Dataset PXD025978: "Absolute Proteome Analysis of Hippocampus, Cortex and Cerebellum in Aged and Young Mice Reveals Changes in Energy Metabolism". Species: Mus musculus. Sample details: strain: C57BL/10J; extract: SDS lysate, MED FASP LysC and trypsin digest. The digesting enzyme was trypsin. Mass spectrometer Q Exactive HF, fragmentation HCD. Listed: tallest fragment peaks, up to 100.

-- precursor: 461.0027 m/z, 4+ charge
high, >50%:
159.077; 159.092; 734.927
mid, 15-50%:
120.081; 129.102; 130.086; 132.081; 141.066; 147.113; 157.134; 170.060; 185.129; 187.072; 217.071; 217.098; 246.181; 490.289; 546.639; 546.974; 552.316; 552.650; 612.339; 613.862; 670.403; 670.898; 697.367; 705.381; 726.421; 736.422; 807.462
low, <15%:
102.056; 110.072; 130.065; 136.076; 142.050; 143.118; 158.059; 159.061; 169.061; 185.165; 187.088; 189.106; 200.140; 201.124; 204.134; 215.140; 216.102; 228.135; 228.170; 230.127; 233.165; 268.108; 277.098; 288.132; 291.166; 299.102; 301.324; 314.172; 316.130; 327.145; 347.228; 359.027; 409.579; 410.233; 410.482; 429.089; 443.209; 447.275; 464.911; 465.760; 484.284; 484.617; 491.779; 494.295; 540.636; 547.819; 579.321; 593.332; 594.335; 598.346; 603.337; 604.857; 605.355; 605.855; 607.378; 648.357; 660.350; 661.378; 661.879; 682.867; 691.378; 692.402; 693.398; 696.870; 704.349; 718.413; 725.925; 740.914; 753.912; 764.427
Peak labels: {"147.11": "y1", "246.18": "y2", "613.86": "y10++", "409.58": "y10+++", "670.40": "y11++", "447.28": "y11+++", "734.93": "y12++", "490.29": "y12+++", "552.32": "y13+++", "187.07": "b2", "129.10": "y1-H2O", "130.09": "y1-NH3", "228.17": "y2-H2O", "604.86": "y10-H2O++", "605.36": "y10-NH3++", "725.93": "y12-H2O++", "726.42": "y12-NH3++", "169.06": "b2-H2O", "159.08": "a2", "102.06": "imm E", "159.09": "imm W", "552.65": "y13+++ isotope", "605.86": "y10-NH3++ isotope"}
Interpretation: DAWEIPRESLRLEVK
Est. probability: 90%
Mods: none
Theoretical neutral mass: 1839.9843 Da
Explained intensity: 43%
Bonds covered: 6 of 14
Precursor neutral mass: 1839.982 Da
Order not fixed by the main ion series: D1-A2, P6-E13